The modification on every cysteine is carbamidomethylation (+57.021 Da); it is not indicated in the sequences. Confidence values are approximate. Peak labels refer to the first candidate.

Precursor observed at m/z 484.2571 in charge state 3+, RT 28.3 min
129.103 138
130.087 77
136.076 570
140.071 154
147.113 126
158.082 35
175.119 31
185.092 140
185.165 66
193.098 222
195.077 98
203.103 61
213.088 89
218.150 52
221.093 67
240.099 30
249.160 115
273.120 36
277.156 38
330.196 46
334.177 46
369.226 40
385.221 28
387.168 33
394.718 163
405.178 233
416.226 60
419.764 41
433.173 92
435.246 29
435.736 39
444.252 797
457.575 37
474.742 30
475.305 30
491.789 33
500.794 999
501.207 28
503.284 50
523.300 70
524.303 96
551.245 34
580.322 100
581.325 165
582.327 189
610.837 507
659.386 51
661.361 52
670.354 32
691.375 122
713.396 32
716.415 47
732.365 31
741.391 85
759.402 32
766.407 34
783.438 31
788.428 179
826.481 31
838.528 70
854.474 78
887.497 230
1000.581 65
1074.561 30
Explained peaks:
147.113,y1
218.150,y2
503.284,y5
659.386,y6
330.196,y6^2
788.428,y7
394.718,y7^2
887.497,y8
444.252,y8^2
1000.581,y9
500.794,y9^2
582.327,y10^2
610.837,y11^2
661.361,y12^2
474.742,b8^2
129.103,y1-H2O
130.087,y1-NH3
435.246,y8-H2O^2
435.736,y8-NH3^2
491.789,y9-H2O^2
213.088,b2-H2O
433.173,b4-H2O
203.103,a2
185.092,int(PS)
193.098,int(GY-CO)
221.093,int(GY)
249.160,int(YI-CO)
277.156,int(YI)
334.177,int(GYI)
385.221,int(VER)
136.076,imm Y
Top candidate: ETGYIVERPSTAK
Chance of being right: 0.99
Molecular formula: C63H103N17O22
Theoretical neutral mass: 1449.7464 Da
Mass error: +2.1 ppm
Intensity explained: 72%
Backbone bonds with an ion: 10 of 12
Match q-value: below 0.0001
Precursor neutral mass: 1449.749 Da
Residues whose order the peaks leave open: P9-T11

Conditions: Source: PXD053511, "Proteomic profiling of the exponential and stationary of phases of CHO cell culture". The sample under study is from Cricetulus griseus. Sample conditions: strain: CHO-K1GS (non-antibody producing); material: cell pellet; medium: CD FortiCHO with 4 mM L-glutamine; treatment: cycloheximide before harvest; dose: 100 µg/ml for 5 min; time: 96 h (exponential phase). Enzyme: trypsin. Instrument used: Orbitrap Eclipse. Fragmentation used: HCD.